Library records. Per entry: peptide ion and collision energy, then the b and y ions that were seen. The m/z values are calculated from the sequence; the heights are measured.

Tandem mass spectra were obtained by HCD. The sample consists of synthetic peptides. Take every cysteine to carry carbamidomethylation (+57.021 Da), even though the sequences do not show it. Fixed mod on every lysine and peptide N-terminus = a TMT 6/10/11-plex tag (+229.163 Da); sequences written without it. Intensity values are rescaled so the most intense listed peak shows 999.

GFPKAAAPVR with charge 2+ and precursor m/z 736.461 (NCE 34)
175.119	999	y1
257.161	80	y5^2
274.187	40	y2
287.192	749	b1
371.240	370	y3
434.260	729	b2
442.277	160	y4
480.308	260	b5^2
513.314	170	y5
515.826	599	b6^2
519.835	270	y8^2
551.345	519	b7^2
584.352	170	y6
593.369	120	y9^2
599.871	60	b8^2
649.405	100	b9^2
888.571	160	b4
941.609	50	y7
959.608	190	b5
1030.645	300	b6
1038.662	539	y8
1101.682	260	b7
1185.731	120	y9

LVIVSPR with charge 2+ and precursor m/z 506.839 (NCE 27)
175.119	500	y1
272.172	272	y2
343.254	999	b1
359.204	121	y3
442.323	620	b2
458.272	288	y4
555.407	545	b3
571.356	469	y5
654.475	620	b4
670.425	787	y6
741.507	954	b5

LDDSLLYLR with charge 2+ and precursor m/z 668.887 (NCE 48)
175.119	999	y1
288.203	140	y2
343.254	180	b1
451.266	120	y3
458.281	300	b2
564.350	70	y4
573.308	829	b3
660.340	819	b4
677.434	30	y5
764.466	350	y6
773.424	529	b5
879.493	140	y7
886.508	170	b6
994.520	40	y8
1049.572	10	b7

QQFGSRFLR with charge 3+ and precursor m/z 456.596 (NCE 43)
120.081	999	immonium F
175.119	709	y1
288.203	110	y2
296.190	20	y4^2
339.706	20	y5^2
358.229	490	b1
368.217	40	y6^2
435.271	160	y3
441.751	30	y7^2
467.259	130	b6^2
486.287	290	b2
505.780	40	y8^2
540.793	20	b7^2
597.335	30	b8^2
633.356	30	b3
690.377	30	b4
777.409	20	b5

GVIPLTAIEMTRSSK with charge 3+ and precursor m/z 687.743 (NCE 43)
287.192	609	b1
353.724	20	y4^2
376.276	739	y1
386.260	999	b2
404.248	30	y5^2
463.308	90	y2
469.768	130	y6^2
499.344	839	b3
534.289	30	y7^2
550.340	240	y3
590.831	20	y8^2
596.397	20	b4
626.350	40	y9^2
676.874	40	y10^2
706.441	20	y4
709.481	100	b5
781.942	260	y12^2
807.489	20	y5
810.529	70	b6
838.484	40	y13^2
881.566	80	b7
938.529	40	y6
994.650	10	b8
1067.572	50	y7
1180.656	20	y8
1251.693	20	y9
1352.740	30	y10
1562.877	40	y12

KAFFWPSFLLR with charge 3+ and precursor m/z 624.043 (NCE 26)
175.119	410	y1
294.218	130	b1^2
329.736	220	b2^2
366.724	100	y6^2
403.270	539	b3^2
459.763	60	y7^2
476.805	589	b4^2
548.355	60	y4
569.844	999	b5^2
587.428	50	b1
618.371	250	b6^2
635.388	100	y5
661.887	110	b7^2
732.440	809	y6
735.421	320	b8^2
791.963	480	b9^2
848.505	320	b10^2
918.520	300	y7
952.602	130	b4
1065.588	220	y8
1138.681	70	b5
1212.656	90	y9

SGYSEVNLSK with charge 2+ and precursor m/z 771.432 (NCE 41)
317.202	529	b1
374.224	599	b2
376.276	639	y1
463.308	729	y2
537.287	500	b3
576.392	300	y3
624.319	460	b4
690.435	340	y4
753.362	999	b5
789.503	170	y5
852.430	320	b6
918.546	50	y6
966.473	490	b7
1005.578	80	y7
1079.557	90	b8
1166.589	40	b9
1168.641	20	y8
1225.663	40	y9

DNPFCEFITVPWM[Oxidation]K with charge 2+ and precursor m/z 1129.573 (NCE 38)
345.197	762	b1
376.276	605	y1
459.240	999	b2
523.311	105	y2
556.293	237	b3
703.361	342	b4
806.443	631	y4
863.392	289	b5
905.512	53	y5
992.435	552	b6
1006.559	53	y6
1139.503	526	b7
1252.587	315	b8
1353.635	237	b9
1452.703	105	b10

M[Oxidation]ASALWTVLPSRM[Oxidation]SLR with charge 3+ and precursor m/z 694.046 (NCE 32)
175.119	999	y1
719.396	666	b5
773.432	333	y13^2
852.467	666	y15^2